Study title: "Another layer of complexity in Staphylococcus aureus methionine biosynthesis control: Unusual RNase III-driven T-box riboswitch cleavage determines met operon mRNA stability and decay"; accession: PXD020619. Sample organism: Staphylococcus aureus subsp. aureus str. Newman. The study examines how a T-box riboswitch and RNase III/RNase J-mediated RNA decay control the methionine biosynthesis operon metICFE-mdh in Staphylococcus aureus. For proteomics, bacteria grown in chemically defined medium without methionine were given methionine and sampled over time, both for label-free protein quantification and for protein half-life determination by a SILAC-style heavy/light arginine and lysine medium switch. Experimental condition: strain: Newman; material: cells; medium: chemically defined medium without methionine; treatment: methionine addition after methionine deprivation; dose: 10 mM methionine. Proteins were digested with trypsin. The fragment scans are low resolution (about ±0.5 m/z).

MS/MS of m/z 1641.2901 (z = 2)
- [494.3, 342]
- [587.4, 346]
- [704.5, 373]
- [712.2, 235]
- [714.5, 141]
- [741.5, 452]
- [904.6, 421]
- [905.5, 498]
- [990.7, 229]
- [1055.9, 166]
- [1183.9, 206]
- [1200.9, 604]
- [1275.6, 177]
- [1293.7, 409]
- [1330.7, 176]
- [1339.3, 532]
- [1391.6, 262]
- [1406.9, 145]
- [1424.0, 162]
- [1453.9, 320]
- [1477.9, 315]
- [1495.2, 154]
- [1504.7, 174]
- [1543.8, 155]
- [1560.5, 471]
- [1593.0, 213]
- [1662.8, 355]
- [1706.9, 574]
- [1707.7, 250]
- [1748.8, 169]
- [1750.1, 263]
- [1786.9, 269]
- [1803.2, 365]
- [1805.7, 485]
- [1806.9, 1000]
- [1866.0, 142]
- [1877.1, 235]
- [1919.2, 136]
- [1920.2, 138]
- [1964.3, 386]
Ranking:
  VFQIVDEDGSDSAIVDNALEFLSLAMEPEK | 0.90
Precursor mass error: -1.2 ppm; Intensity explained: 32%; Bonds covered: 9 of 29; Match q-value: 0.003; Species: Staphylococcus aureus; Measured neutral mass: 3280.566 Da; Order not shown by the fragments: V1-V5, D6-A13, D16-N17, E20-L22, S23-L24, A25-K30
Peak identities:
  704.5 y6
  904.6 y8
  1293.7 y11
  1406.9 y12
  1477.9 y13
  1706.9 y15
  1805.7 y16
  1919.2 y17
  587.4 b5
  1275.6 b12-NH3
  1786.9 b17-H2O
  1707.7 y15 13C
  1920.2 y17 13C